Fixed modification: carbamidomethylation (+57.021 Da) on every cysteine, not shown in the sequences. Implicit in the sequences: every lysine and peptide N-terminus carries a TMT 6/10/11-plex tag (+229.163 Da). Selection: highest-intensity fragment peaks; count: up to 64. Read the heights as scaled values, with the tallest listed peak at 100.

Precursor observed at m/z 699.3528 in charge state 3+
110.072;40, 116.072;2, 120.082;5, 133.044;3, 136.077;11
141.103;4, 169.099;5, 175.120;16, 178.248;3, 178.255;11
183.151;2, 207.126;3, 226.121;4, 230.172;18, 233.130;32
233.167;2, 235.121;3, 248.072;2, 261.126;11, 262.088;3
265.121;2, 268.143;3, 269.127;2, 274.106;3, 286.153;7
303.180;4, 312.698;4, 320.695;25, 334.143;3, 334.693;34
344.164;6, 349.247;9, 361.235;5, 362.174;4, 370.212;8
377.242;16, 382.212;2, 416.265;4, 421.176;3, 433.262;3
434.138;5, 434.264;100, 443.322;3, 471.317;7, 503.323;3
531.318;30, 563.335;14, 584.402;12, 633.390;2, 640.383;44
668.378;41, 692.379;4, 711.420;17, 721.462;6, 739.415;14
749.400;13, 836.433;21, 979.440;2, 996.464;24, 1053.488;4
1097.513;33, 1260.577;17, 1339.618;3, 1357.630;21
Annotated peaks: 175.120 = y1, 303.180 = y2, 416.265 = y3, 563.335 = y4, 692.379 = y5, 749.400 = y6, 836.433 = y7, 996.464 = y8, 1097.513 = y9, 1260.577 = y10, 1357.630 = y11, 377.242 = b1, 434.264 = b2, 531.318 = b3, 668.378 = b4, 334.693 = b4^2+, 739.415 = b5, 370.212 = b5^2+, 286.153 = y2-NH3, 979.440 = y8-NH3, 1339.618 = y11-H2O, 349.247 = a1, 503.323 = a3, 640.383 = a4, 711.420 = a5, 141.103 = int(AP-CO), 169.099 = int(AP), 207.126 = int(PH-CO), 233.130 = int(PY-CO), 235.121 = int(PH), 248.072 = int(CS), 261.126 = int(PY), 262.088 = int(TC), 265.121 = int(YT), 274.106 = int(SGE), 334.143 = int(GEF), 344.164 = int(PYT-H2O), 362.174 = int(PYT), 421.176 = int(SGEF), 434.138 = int(CSGE), 110.072 = Imm-H, 120.082 = Imm-F, 133.044 = Imm-C(cam), 136.077 = Imm-Y, 230.172 = intact tag
Candidate sequences:
* FGPHAPYTCSGEFLQR (99%)
Modifications: only the fixed ones | Elemental formula: C92[13C]4H139N24[15N]O26S | Calculated monoisotopic mass: 2095.0148 Da | Explained intensity: 86% | Source protein: 5-methylthioadenosine/S-adenosylhomocysteine deaminase (mtaD, B8FRL9) | Position in protein: 182-197 | Organism: Desulfitobacterium hafniense | Precursor neutral mass: 2095.037 Da | Order not fixed by the main ion series: none

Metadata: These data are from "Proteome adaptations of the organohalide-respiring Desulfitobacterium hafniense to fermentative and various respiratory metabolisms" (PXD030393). This sample is of Desulfitobacterium hafniense DCB-2 origin. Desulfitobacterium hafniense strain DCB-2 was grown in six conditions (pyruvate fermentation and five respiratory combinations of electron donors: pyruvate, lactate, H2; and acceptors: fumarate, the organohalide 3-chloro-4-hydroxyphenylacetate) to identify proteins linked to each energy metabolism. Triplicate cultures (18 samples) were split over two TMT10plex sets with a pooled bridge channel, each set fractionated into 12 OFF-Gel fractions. Sample conditions: strain: DCB-2; material: cells; extract: OFF-Gel peptide fraction; fraction: 09. Protease used: trypsin. Instrument used: Orbitrap Fusion Lumos. Fragmentation used: HCD.